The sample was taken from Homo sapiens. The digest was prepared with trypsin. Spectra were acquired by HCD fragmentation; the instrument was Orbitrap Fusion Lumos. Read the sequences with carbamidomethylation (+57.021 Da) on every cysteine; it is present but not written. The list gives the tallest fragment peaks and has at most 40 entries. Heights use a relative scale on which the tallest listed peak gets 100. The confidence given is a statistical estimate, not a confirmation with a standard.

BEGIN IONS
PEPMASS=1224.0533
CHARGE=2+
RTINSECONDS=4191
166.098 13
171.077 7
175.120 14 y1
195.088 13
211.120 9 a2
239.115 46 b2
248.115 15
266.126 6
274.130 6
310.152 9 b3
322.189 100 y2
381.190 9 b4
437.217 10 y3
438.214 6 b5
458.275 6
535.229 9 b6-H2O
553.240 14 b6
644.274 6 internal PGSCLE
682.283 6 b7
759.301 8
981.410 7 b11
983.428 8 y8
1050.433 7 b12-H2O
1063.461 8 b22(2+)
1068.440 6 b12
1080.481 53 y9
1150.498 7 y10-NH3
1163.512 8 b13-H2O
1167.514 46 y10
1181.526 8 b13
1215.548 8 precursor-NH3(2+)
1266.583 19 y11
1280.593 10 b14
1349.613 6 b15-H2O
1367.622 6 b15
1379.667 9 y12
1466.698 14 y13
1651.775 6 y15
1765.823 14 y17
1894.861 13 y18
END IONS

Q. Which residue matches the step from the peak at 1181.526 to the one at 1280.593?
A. It works out to 99.067, which fits valine (V) (residue mass 99.068).

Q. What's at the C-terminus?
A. That is arginine (R).

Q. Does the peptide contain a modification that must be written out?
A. Negative.

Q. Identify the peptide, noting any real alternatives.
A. HTAAGDEGGGQSLVSPGSCLEDFR [very high]

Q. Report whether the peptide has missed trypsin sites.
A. No, none.